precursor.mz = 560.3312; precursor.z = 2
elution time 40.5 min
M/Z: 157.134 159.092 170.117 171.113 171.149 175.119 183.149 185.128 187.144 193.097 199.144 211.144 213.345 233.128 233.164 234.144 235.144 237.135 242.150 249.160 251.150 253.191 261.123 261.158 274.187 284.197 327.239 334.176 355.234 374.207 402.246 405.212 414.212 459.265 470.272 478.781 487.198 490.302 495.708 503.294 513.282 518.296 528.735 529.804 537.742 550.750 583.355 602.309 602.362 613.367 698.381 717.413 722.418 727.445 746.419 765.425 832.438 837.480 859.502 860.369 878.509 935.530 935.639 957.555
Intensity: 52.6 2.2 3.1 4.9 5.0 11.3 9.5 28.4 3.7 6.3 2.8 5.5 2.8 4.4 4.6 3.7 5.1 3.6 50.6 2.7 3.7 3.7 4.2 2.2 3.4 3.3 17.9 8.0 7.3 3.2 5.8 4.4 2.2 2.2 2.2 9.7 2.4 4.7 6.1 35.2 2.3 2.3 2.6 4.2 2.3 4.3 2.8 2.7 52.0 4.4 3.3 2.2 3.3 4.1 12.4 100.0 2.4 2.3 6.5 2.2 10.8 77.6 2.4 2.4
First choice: ALGLYVTQVR
Reliability: near certain, 99%
Elemental formula: C51H86N14O14
Matched intensity: 73%
Bond coverage: 8 of 9
Precursor neutral mass: 1118.648 Da
Peaks accounted for: {"y1 +R": 175.119, "y2 +V": 274.187, "y3 +Q": 402.246, "y4 +T": 503.294, "y5 +V": 602.362, "y6 +Y": 765.425, "y7 +L": 878.509, "y8 +G": 935.530, "b2 +AL": 185.128, "b3 +G": 242.150, "b4 +L": 355.234, "b5 +Y": 518.296, "y6-18^2+": 374.207, "y8-18^2+": 459.265, "a2": 157.134, "a4": 327.239, "a5": 490.302, "int. LG": 171.113, "int. LGL": 284.197, "int. GLY": 334.176}

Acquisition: The sample: organism: Botrytis cinerea; strain: B05.10; material: mycelium; genotype: wild type; medium: YEPD; extract: anti-lactyllysine enriched tryptic peptides. Protein cleavage by trypsin. Spectra from Q Exactive HF, fragmentation method HCD.